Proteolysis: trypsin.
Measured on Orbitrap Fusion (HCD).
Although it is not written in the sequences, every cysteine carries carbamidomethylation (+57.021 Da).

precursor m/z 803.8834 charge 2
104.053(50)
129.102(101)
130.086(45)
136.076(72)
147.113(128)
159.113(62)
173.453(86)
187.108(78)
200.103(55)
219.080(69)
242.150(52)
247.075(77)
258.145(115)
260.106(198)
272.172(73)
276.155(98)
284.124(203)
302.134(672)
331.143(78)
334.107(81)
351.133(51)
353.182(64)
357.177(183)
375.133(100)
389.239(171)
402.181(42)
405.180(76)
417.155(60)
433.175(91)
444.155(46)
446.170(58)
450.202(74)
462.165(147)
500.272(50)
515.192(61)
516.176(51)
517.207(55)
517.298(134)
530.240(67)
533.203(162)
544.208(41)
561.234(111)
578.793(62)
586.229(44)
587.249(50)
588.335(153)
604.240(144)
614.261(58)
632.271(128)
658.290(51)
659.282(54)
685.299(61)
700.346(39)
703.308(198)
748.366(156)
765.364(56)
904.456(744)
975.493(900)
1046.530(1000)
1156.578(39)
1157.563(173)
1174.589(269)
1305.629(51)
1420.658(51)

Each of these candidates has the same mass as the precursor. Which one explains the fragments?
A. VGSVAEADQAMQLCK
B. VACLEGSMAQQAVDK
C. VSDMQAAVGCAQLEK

Choice C, VSDMQAAVGCAQLEK. b and y ion matches: 1 for A, 2 for B and 18 for C.

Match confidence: 0.99
Peak assignments: 104.05 is immonium M, 129.10 is y1-H2O, 130.09 is y1-NH3, 147.11 is y1, 159.11 is a2, 187.11 is b2, 200.10 is int. QA, 219.08 is int. DM-CO, 242.15 is int. QL, 247.08 is int. DM, 258.15 is y2-H2O, 260.11 is int. MQ, 276.16 is y2, 284.12 is b3-H2O, 302.13 is b3, 331.14 is int. MQA, 334.11 is int. SDM, 375.13 is int. DMQ, 389.24 is y3, 402.18 is int. MQAA, 405.18 is a4, 417.16 is int. GCAQ, 433.18 is b4, 446.17 is int. DMQA, 462.17 is int. SDMQ, 500.27 is y4-NH3, 517.30 is y4, 544.21 is b5-NH3, 561.23 is b5, 578.79 is y11-H2O++, 588.34 is y5, 614.26 is b6-H2O, 632.27 is b6, 685.30 is b7-H2O, 703.31 is b7, 748.37 is y6, 904.46 is y8, 975.49 is y9, 1046.53 is y10, 1156.58 is y11-H2O, 1157.56 is y11-NH3, 1174.59 is y11, 1305.63 is y12, 1420.66 is y13